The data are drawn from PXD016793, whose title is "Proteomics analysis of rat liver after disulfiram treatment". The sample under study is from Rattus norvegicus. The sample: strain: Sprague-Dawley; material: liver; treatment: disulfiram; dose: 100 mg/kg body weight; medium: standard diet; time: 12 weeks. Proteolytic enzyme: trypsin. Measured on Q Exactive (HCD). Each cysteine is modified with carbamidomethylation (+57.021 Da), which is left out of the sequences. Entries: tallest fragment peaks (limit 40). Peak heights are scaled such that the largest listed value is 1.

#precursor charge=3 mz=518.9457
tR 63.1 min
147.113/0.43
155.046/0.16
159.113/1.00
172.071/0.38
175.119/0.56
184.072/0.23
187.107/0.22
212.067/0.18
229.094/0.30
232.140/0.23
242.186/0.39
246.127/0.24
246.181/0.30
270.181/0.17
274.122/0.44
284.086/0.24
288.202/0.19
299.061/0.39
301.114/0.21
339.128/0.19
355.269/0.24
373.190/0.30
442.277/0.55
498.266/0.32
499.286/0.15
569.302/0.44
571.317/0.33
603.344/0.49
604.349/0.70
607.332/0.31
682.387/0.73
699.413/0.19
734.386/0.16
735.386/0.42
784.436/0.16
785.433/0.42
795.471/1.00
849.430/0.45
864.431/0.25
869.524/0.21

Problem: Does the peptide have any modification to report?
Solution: No.

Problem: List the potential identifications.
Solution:
  NNLSEQGLKEPLGR	very high, 99%

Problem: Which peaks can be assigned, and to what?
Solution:
m/z 175.119: y1+
m/z 232.140: y2+
m/z 442.277: y4+
m/z 571.317: y5+
m/z 699.413: y6+
m/z 869.524: y8+
m/z 499.286: y9++
m/z 607.332: y11++
m/z 229.094: b2+
m/z 682.387: y6-NH3+
m/z 795.471: y7-NH3+
m/z 212.067: b2-NH3+

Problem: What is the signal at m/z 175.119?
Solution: It is y1+ at m/z 175.119: the last residue (R), charge 1+.

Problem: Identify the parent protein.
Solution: Poly [ADP-ribose] polymerase (Parp10, A0A8I6AH37), residues 772 to 785.